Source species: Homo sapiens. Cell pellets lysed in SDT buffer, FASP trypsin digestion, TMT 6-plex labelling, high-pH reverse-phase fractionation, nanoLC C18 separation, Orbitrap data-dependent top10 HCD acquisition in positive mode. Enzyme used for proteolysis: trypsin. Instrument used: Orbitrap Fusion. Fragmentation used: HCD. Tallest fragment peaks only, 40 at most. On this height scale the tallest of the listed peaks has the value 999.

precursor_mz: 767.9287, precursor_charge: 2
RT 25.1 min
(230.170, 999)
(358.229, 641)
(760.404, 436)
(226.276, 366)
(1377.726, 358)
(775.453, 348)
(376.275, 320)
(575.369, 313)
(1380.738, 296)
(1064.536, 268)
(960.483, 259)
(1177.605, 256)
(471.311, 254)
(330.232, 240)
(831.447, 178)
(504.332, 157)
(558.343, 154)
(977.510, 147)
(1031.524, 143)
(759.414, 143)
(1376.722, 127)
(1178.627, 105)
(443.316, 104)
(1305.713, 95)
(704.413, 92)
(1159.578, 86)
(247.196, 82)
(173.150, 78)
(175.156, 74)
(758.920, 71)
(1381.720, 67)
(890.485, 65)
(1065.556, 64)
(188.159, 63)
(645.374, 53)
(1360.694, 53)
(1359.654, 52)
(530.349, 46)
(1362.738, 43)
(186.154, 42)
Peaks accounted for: 376.275 y1 +K[TMT6plex], 504.332 y2 +Q, 575.369 y3 +A, 704.413 y4 +E, 775.453 y5 +A, 890.485 y6 +D, 977.510 y7 +S, 1064.536 y8 +S, 1177.605 y9 +L, 358.229 b1 +[TMT6plex]-Q, 471.311 b2 +L, 558.343 b3 +S, 645.374 b4 +S, 760.404 b5 +D, 831.447 b6 +A, 960.483 b7 +E, 1031.524 b8 +A, 1159.578 b9 +Q, 330.232 a1, 443.316 a2, 530.349 a3, 758.920 precursor-H2O(2+), 759.414 precursor-NH3(2+), 230.170 tag ion
Assignment: [TMT6plex]-QLSSDAEAQK[TMT6plex]
Confidence: near certain
Explained intensity: 75% | Bonds covered: 9 of 9 | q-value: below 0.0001 | Protein: TP53-binding protein 1 (TP53BP1, Q12888) | Protein's organism: Homo sapiens | Precursor neutral mass: 1533.843 Da